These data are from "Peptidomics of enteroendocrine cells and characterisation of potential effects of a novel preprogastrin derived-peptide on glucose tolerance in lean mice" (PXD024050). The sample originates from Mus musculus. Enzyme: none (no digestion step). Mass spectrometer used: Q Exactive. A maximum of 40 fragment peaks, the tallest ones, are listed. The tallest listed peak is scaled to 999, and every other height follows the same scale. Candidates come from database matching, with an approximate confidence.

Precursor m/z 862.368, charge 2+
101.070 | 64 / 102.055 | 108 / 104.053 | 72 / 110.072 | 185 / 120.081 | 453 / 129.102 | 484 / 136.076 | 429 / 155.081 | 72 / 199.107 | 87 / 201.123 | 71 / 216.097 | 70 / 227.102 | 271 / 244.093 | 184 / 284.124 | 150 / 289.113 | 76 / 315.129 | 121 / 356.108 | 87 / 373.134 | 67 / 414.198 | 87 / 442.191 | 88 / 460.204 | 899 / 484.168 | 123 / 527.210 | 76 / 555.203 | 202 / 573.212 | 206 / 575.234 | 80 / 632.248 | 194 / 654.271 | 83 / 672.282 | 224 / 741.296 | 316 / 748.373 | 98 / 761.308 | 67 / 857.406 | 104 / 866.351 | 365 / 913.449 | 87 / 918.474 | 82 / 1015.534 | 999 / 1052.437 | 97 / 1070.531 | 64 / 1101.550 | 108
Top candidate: EEDQAVSVSFGDPEGAS, probability 55% / EEDQAVSVSFGDPEGSA, probability 35%
Neutral mass: 1722.721 Da
Ions assigned for the first candidate: 460.204 -> y5, 120.081 -> immonium F, 866.351 -> y9, 741.296 -> b7-H2O, 227.102 -> internal PE, 672.282 -> b6, 573.212 -> b5, 555.203 -> b5-H2O, 632.248 -> y7, 244.093 -> internal DQ, 284.124 -> internal PEG, 484.168 -> b4-H2O, 315.129 -> internal DQA, 102.055 -> a1, 1052.437 -> y11, 442.191 -> y5-H2O, 199.107 -> internal PE-CO, 414.198 -> internal DQAV, 356.108 -> b3-H2O, 654.271 -> b6-H2O, 575.234 -> y6, 216.097 -> y3-H2O, 761.308 -> y8-H2O, 373.134 -> internal EDQ, 101.070 -> immonium Q